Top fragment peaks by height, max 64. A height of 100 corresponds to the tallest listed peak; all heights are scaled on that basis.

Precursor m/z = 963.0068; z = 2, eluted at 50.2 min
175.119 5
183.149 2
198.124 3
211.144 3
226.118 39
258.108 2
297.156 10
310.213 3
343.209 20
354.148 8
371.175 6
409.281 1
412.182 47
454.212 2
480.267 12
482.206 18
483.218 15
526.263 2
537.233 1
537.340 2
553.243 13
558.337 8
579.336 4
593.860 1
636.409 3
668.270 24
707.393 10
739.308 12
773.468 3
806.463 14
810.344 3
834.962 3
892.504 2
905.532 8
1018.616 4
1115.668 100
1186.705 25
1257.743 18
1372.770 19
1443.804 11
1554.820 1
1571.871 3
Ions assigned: [(1115.668, "y10"), (412.182, "PQAD internal"), (226.118, "PQ internal"), (1186.705, "y11"), (668.270, "b6"), (343.209, "y3"), (1372.770, "y13"), (482.206, "b4"), (1257.743, "y12"), (483.218, "PQADA internal"), (806.463, "y7"), (553.243, "b5"), (480.267, "y4"), (739.308, "b7"), (1443.804, "y14"), (297.156, "PQA internal"), (707.393, "y6"), (905.532, "y8"), (558.337, "y10 2+"), (354.148, "b3"), (175.119, "y1"), (579.336, "y5"), (1018.616, "y9"), (834.962, "y16 2+"), (810.344, "b8"), (1571.871, "y15"), (198.124, "PQ-CO internal"), (636.409, "PLVVQV internal"), (211.144, "LP internal"), (310.213, "PLV internal"), (537.340, "PLVVQ internal"), (454.212, "a4"), (258.108, "ADA internal"), (183.149, "LP-CO internal"), (409.281, "PLVV internal"), (593.860, "y11 2+")]
Candidate peptides:
#1 C[+39.9949]LPQADAAPLVVQVHPAR - moderate

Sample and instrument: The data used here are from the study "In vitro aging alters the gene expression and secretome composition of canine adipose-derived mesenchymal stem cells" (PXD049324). Origin (species): Canis lupus familiaris. The sample: strain: adipose-derived mesenchymal stem cells; material: secretome (conditioned culture medium); health: healthy donor; medium: serum-free DMEM low glucose, 48 h; extract: TCA/deoxycholate protein precipitation, trypsin digest. Proteins were proteolysed with trypsin. The data come from Q Exactive Plus.